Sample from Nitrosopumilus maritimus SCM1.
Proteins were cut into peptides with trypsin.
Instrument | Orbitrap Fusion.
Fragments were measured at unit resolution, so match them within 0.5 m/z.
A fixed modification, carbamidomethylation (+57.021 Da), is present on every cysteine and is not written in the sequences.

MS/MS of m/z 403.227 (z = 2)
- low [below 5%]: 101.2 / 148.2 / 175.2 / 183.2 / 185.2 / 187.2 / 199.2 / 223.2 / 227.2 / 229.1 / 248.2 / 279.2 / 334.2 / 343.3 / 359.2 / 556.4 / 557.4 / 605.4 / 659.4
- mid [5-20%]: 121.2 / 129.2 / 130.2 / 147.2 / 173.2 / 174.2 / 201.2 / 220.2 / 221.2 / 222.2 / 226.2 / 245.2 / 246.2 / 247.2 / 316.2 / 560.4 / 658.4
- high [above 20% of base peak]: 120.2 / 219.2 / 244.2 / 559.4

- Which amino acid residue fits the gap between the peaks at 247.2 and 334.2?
  Between the peaks lies a gap of 87.0, matching serine (S), for which the residue mass is 87.0.

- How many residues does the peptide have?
  Residue count: 7.

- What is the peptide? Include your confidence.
  FVSLDPK
Chance of being right: 99%

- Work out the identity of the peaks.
  129.2: y1-H2O+
147.2: y1+
219.2: a2+
226.2: y2-H2O+
229.1: b2-H2O+
244.2: y2+
247.2: b2+
316.2: b3-H2O+
334.2: b3+
359.2: y3+
559.4: y5+
560.4: y5+ isotope
658.4: y6+
659.4: b6+

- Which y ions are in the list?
  y1, y2, y3, y5 and y6.

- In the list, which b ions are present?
  b2, b3 and b6.